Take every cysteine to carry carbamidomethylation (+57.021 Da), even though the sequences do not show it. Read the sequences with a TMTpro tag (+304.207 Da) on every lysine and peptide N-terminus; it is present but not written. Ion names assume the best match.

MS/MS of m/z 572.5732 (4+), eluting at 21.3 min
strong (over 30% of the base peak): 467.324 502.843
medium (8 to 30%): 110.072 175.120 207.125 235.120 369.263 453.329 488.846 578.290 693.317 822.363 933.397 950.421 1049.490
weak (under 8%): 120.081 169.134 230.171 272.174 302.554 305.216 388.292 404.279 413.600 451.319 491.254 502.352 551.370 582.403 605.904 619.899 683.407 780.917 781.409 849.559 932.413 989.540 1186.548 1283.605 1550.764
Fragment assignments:
  175.120 y1 +R
  578.290 y5
  693.317 y6 +D
  822.363 y7 +E
  950.421 y8 +Q
  1049.490 y9 +V
  1186.548 y10 +H
  1283.605 y11 +P
  1550.764 y14 +PVA
  369.263 b1++ +K
  467.324 b3++ +PV
  502.843 b4++ +A
  551.370 b5++ +P
  619.899 b6++ +H
  413.600 b6+++
  932.413 y8-H2O
  933.397 y8-NH3
  207.125 int. PH-CO
  235.120 int. PH
  110.072 imm(H)
  305.216 intact tag
Leading candidate: KPVAPHVQEDSSTQR
Reliability: 99%
Modifications: only the fixed ones; Theoretical neutral mass: 2286.2577 Da; Mass error: +2.6 ppm; Share of listed intensity explained: 81%; Cleavages seen: 10 of 14; Species: Mus musculus; Neutral mass: 2286.264 Da; Order not fixed by the main ion series: P2-V3, S11-Q14

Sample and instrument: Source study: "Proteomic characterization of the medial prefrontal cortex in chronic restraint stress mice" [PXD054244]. The biological source of the sample is Mus musculus. Sample conditions: material: medial prefrontal cortex. The proteins underwent trypsin digestion. The mass spectrometer used for acquisition was Orbitrap Fusion Lumos.